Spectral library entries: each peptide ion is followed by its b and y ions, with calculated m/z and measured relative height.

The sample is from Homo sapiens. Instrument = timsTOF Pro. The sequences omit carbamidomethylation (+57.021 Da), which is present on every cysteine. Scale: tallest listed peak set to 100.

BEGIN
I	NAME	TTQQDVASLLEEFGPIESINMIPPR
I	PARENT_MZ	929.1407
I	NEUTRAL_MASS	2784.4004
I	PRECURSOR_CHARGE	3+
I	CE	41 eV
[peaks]
(369.224,54) [y_3] | (633.847,100) [y_11 2+] | (662.358,68) [y_12 2+] | (727.392,29) [y_6] | (744.352,34) [b_7] | (927.508,38) [y_8] | (944.468,21) [b_9] | (1057.552,60) [b_10] | (1186.595,24) [b_11] | (1266.688,12) [y_11]
(1342.684,22) [y_24 2+] | (1470.777,34) [y_13] | (1519.728,28) [b_14]
END

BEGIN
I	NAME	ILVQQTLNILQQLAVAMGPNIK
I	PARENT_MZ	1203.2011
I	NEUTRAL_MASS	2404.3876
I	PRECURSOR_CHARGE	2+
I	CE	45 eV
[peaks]
(326.244,82) [b_3] | (471.293,76) [y_4] | (528.314,40) [y_5] | (659.354,81) [y_6] | (730.392,46) [y_7] | (796.493,23) [b_7] | (829.460,41) [y_8] | (900.497,71) [y_9] | (1023.620,70) [b_9] | (1136.704,100) [b_10]
END

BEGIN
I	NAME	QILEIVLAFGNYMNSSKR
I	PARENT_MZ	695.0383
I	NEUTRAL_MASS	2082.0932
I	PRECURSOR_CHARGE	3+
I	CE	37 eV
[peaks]
(242.150,59) [b_2] | (303.214,66) [y_2] | (477.278,38) [y_4] | (484.277,15) [b_4] | (591.321,44) [y_5] | (597.361,22) [b_5] | (602.282,64) [y_10 2+] | (637.801,100) [y_11 2+] | (694.343,74) [y_12 2+] | (696.429,32) [b_6]
(722.361,99) [y_6] | (743.877,92) [y_13 2+] | (885.425,48) [y_7] | (921.483,83) [y_16 2+] | (999.468,15) [y_8] | (1056.489,45) [y_9] | (1203.557,66) [y_10] | (1274.595,34) [y_11]
END

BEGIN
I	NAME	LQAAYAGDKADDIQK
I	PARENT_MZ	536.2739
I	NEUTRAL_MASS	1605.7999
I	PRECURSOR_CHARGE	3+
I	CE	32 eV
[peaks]
(503.282,67) [y_4] | (612.299,50) [y_11 2+] | (618.309,48) [y_5] | (683.336,100) [y_13 2+] | (817.441,64) [y_7] | (989.490,64) [y_9] | (989.505,33) [b_10] | (1060.527,70) [y_10]
END

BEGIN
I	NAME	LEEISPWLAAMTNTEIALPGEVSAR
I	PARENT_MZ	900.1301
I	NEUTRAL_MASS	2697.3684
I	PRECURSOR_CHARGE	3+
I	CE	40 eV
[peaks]
(358.190,98) [y_7 2+] | (372.177,75) [b_3] | (432.257,33) [y_4] | (485.261,55) [b_4] | (572.293,78) [b_5] | (618.321,58) [y_6] | (715.373,100) [y_7] | (729.383,40) [y_14 2+] | (828.457,74) [y_8] | (830.422,62) [y_16 2+]
(855.425,59) [b_7] | (899.495,95) [y_9] | (968.509,40) [b_8] | (1012.579,57) [y_10] | (1039.546,54) [b_9] | (1110.583,59) [b_10] | (1141.621,32) [y_11] | (1242.669,18) [y_12]
END

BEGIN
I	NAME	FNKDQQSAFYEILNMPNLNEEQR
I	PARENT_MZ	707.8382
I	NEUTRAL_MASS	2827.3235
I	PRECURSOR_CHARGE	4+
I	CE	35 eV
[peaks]
(500.246,100) [y_8 2+] | (561.263,31) [y_4] | (565.767,66) [y_9 2+] | (615.283,67) [b_10 2+] | (633.299,30) [b_5] | (675.306,48) [y_5] | (679.804,38) [b_11 2+] | (788.390,31) [y_6] | (902.433,22) [y_7] | (915.430,27) [b_15 2+]
(919.427,25) [b_8] | (999.485,49) [y_8] | (1066.495,25) [b_9] | (1130.526,33) [y_9] | (1229.559,24) [b_10] | (1244.569,12) [y_10] | (1357.653,17) [y_11] | (1358.601,30) [b_11] | (1471.685,24) [b_12]
END

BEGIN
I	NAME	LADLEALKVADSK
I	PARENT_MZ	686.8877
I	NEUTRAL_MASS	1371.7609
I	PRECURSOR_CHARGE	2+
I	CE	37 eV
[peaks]
(413.239,100) [b_4] | (542.282,17) [b_5] | (613.319,53) [b_6] | (647.372,88) [y_6] | (760.456,55) [y_7] | (831.493,79) [y_8] | (960.536,44) [y_9] | (1188.647,56) [y_11]
END

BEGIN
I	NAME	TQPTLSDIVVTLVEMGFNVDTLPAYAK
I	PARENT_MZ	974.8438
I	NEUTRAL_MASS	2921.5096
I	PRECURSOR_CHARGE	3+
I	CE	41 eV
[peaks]
(549.303,100) [y_5] | (662.387,70) [y_6] | (878.462,83) [y_8] | (1091.573,15) [y_10] | (1238.642,65) [y_11]
END

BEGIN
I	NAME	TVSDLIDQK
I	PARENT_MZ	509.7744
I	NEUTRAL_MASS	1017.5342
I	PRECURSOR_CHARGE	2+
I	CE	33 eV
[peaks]
(275.171,100) [y_2] | (390.198,51) [y_3] | (503.282,69) [y_4] | (616.366,53) [y_5] | (731.393,37) [y_6] | (818.425,50) [y_7]
END

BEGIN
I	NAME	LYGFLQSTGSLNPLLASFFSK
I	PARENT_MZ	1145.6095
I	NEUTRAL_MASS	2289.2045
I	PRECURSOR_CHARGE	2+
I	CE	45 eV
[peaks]
(234.145,100) [y_2] | (381.213,65) [y_3] | (594.329,70) [b_5] | (615.314,49) [y_5] | (686.351,61) [y_6] | (722.387,74) [b_6] | (809.419,68) [b_7] | (967.488,14) [b_9] | (1009.572,71) [y_9] | (1281.647,19) [b_12]
(1481.800,49) [y_14]
END

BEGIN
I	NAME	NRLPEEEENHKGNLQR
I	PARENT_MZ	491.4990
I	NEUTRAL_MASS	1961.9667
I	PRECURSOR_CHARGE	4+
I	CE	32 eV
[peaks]
(271.151,79) [b_2] | (303.178,100) [y_2] | (384.235,57) [b_3] | (426.744,80) [y_7 2+] | (587.326,78) [y_5] | (610.331,76) [b_5] | (612.808,70) [y_10 2+] | (677.329,85) [y_11 2+] | (715.421,59) [y_6] | (739.373,19) [b_6]
(852.480,53) [y_7] | (966.523,41) [y_8]
END

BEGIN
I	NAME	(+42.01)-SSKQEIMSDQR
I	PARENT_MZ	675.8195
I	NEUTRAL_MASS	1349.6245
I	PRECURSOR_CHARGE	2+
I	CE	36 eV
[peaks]
(303.178,63) [y_2] | (345.177,50) [b_3] | (418.204,28) [y_3] | (473.235,6) [b_4] | (505.237,47) [y_4] | (602.278,71) [b_5] | (636.277,100) [y_5] | (715.362,6) [b_6] | (749.361,83) [y_6] | (846.403,7) [b_7]
(878.404,48) [y_7] | (1006.462,33) [y_8] | (1048.462,46) [b_9]
END